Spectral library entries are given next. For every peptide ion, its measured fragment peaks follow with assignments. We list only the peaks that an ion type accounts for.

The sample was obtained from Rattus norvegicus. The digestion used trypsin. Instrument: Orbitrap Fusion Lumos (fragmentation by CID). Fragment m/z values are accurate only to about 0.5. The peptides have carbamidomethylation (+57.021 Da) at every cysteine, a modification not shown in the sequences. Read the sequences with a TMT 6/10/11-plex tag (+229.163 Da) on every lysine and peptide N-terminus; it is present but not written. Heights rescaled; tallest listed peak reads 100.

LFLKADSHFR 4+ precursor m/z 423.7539
mass=230.2;height=15 (y3^2)
mass=273.7;height=68 (y4^2)
mass=322.1;height=20 (y2)
mass=331.1;height=3 (y5^2)
mass=419.3;height=18 (precursor-H2O^4)
mass=459.2;height=7 (y3)
mass=480.8;height=27 (b4^2)
mass=490.3;height=11 (b2)
mass=491.3;height=2 (b2 isotope)
mass=516.4;height=9 (b5^2)
mass=545.4;height=7 (y7^2)
mass=573.8;height=100 (b6^2)
mass=617.5;height=9 (b7^2)
mass=661.2;height=4 (y5)
mass=732.2;height=2 (y6)
Est. probability: 99%

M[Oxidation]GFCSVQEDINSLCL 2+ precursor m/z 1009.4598
mass=606.3;height=16 (y5)
mass=741.4;height=18 (b4)
mass=834.4;height=27 (y7)
mass=927.4;height=96 (b6)
mass=963.4;height=19 (y8)
mass=1055.5;height=20 (b7)
mass=1074.5;height=13 (y9-NH3)
mass=1091.6;height=49 (y9)
mass=1184.6;height=86 (b8)
mass=1299.5;height=41 (b9)
mass=1412.7;height=81 (b10)
mass=1526.7;height=31 (b11)
mass=1613.8;height=21 (b12)
mass=1726.9;height=100 (b13)
mass=1727.8;height=12 (b13 isotope)
Est. probability: 99%

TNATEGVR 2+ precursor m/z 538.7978
mass=175.2;height=9 (y1)
mass=314.3;height=10 (y3-NH3)
mass=331.2;height=48 (y3 or b1)
mass=445.3;height=8 (b2)
mass=529.8;height=100 (precursor-H2O^2)
mass=617.3;height=9 (b4)
mass=718.3;height=8 (a5)
mass=746.3;height=67 (y7)
mass=803.4;height=28 (b6)
mass=902.5;height=23 (b7)
Est. probability: 99%

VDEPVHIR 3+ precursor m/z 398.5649
mass=175.2;height=8 (y1)
mass=213.3;height=25 (y3^2)
mass=262.8;height=3 (y4^2)
mass=288.2;height=21 (y2)
mass=311.3;height=46 (y5^2)
mass=326.8;height=4 (b4-H2O^2)
mass=335.8;height=11 (b4^2)
mass=366.6;height=100 (y6-H2O^2)
mass=375.9;height=23 (y6^2)
mass=392.6;height=28 (precursor-H2O^3)
mass=425.2;height=69 (y3)
mass=444.2;height=73 (b2)
mass=445.2;height=11 (b2 isotope)
mass=453.8;height=11 (b6^2)
mass=524.3;height=13 (y4)
mass=525.3;height=4 (y4 isotope)
mass=573.3;height=72 (b3)
mass=574.2;height=11 (b3 isotope)
mass=621.3;height=6 (y5)
mass=670.3;height=4 (b4)
mass=769.4;height=11 (b5)
mass=770.4;height=3 (b5 isotope)
Est. probability: 99%

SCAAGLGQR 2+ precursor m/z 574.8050
mass=175.2;height=10 (y1)
mass=317.2;height=12 (b1)
mass=343.2;height=7 (y3-NH3)
mass=477.2;height=12 (b2)
mass=548.3;height=22 (b3)
mass=565.9;height=100 (precursor-H2O^2)
mass=601.4;height=10 (y6)
mass=619.3;height=24 (b4)
mass=672.4;height=16 (y7)
mass=676.2;height=35 (b5)
mass=761.4;height=13 (a6)
mass=789.4;height=49 (b6)
mass=832.5;height=30 (y8)
mass=846.4;height=20 (b7)
mass=974.5;height=32 (b8)
Est. probability: 99%